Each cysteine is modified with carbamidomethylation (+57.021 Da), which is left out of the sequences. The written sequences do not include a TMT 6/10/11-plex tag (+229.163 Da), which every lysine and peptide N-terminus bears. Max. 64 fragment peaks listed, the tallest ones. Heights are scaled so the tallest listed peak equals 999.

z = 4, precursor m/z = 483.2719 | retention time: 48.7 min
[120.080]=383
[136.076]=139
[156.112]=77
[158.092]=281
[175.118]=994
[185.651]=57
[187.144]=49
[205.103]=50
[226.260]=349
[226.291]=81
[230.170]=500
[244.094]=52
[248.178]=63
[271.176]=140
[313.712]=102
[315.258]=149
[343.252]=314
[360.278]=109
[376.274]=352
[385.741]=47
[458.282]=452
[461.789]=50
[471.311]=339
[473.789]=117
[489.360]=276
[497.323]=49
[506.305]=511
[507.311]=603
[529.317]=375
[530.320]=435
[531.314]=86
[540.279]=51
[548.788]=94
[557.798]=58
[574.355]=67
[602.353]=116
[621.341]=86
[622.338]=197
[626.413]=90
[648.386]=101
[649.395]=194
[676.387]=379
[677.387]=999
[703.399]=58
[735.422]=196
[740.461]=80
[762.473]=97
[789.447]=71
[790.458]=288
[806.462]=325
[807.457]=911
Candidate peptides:
1. LQMTIENMNHLK [near certain, 99%]
Modifications: only the fixed ones
Molecular formula: C78[13C]8H146N20[15N]2O23S2
Monoisotopic mass: 1929.0582 Da
Mass error: +0.2 ppm
Explained intensity: 22%
Cleavages seen: 9 of 11
Protein: Mini-chromosome maintenance complex-binding protein (MCMBP, Q9BTE3)
Position in protein: 420-431
Organism: Homo sapiens
Annotated peaks:
m/z 230.170: cleaved tag
m/z 313.712: y3++
m/z 315.258: a1+
m/z 343.252: b1+
m/z 376.274: y1+
m/z 471.311: b2+
m/z 489.360: y2+
m/z 548.788: y7-H2O++
m/z 557.798: y7++
m/z 574.355: a3+
m/z 602.353: b3+
m/z 626.413: y3+
m/z 703.399: b4+
m/z 740.461: y4+

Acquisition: The sample is from Homo sapiens. Digestion enzyme: trypsin. The instrument was Orbitrap Fusion, and the fragmentation method was HCD.